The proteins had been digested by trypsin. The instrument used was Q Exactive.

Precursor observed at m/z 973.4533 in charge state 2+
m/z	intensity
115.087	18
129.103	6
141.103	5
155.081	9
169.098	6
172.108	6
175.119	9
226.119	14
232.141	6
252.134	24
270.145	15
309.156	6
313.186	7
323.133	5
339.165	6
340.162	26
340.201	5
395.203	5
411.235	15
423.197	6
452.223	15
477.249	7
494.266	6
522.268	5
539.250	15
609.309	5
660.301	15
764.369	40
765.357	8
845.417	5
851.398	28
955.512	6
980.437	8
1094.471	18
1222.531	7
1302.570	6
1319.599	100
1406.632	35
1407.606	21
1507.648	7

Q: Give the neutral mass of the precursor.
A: The calculation (m/z − 1.00728) × 2 returns 1944.892 Da.

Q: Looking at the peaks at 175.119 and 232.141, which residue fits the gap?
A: Spacing 57.022 -> glycine (G), residue mass 57.021.

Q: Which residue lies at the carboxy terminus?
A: It is arginine (R).

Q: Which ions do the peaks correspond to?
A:
175.119	y1 +R
232.141	y2 +G
395.203	y3 +Y
452.223	y4 +G
539.250	y5 +S
764.369	y7 +PQ
851.398	y8 +S
980.437	y9 +E
1094.471	y10 +N
1222.531	y12 +GA
1319.599	y13 +P
660.301	y13 2+
1406.632	y14 +S
1507.648	y15 +T
1302.570	y13-NH3
522.268	b7-H2O
609.309	b8-H2O
129.103	a2
141.103	internal PA-CO
155.081	internal GP
169.098	internal PA
226.119	internal PQ
252.134	internal PAT-H2O
270.145	internal PAT
340.162	internal PGAN

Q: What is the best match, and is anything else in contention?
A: {"VGGGPATSPGANESPQSGYGR": "firm"}